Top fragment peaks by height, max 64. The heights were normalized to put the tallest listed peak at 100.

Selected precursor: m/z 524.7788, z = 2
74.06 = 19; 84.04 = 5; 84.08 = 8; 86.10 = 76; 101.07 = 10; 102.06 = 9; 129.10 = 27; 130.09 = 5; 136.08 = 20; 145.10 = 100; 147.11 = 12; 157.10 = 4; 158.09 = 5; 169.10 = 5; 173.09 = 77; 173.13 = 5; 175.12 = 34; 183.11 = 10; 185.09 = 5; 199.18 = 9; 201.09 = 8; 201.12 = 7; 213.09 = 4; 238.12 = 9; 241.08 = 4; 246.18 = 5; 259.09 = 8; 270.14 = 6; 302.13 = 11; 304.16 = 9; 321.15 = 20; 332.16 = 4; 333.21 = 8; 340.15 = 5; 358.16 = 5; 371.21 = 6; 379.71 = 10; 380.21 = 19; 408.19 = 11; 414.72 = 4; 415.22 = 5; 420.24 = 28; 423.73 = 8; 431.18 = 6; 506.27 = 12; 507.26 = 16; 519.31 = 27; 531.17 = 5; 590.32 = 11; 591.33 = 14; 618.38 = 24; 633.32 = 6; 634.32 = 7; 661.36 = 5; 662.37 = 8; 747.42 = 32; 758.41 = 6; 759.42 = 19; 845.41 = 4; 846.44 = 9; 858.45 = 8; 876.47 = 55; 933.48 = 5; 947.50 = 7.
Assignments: 147.11 (y1); 246.18 (y2); 333.21 (y3); 420.24 (y4); 519.31 (y5); 618.38 (y6); 747.42 (y7); 876.47 (y8); 947.50 (y9); 173.09 (b2); 302.13 (b3); 431.18 (b4); 129.10 (y1-H2O); 130.09 (y1-NH3); 858.45 (y8-H2O); 74.06 (a1); 145.10 (a2); 201.09 (int AE); 241.08 (int EE-H2O); 259.09 (int EE); 340.15 (int EEV-H2O); 358.16 (int EEV); 84.04 (imm(E-H2O)); 84.08 (imm(K-NH3)); 102.06 (imm(E))
Best hit: TAEEVVSSVK
Match probability: 99%
Molecular formula: C44H77N11O18 | Precursor mass error: -1.7 ppm | Intensity explained: 54% | Backbone bonds with an ion: 9 of 9 | Protein match: Thioredoxin domain-containing protein (NEZAVI_LOCUS6003, A0A9P0H5K4) | Protein positions: 232-241 | Taxon: Nezara viridula | Precursor neutral mass: 1047.543 Da

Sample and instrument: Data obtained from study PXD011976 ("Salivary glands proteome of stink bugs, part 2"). The sample under study is from Nezara viridula. Salivary glands from four mature females dissected, crushed and sonicated in extraction buffer; reduced, alkylated, cleaned up with a 2D Clean-Up Kit, digested in solution with trypsin; LC-MS/MS on Q Exactive Plus, positive ion mode. The sample: material: salivary glands; sex and stage: mature female; extract: soluble protein extract, trypsin digest. Digestion: trypsin. Data were collected on Q Exactive Plus.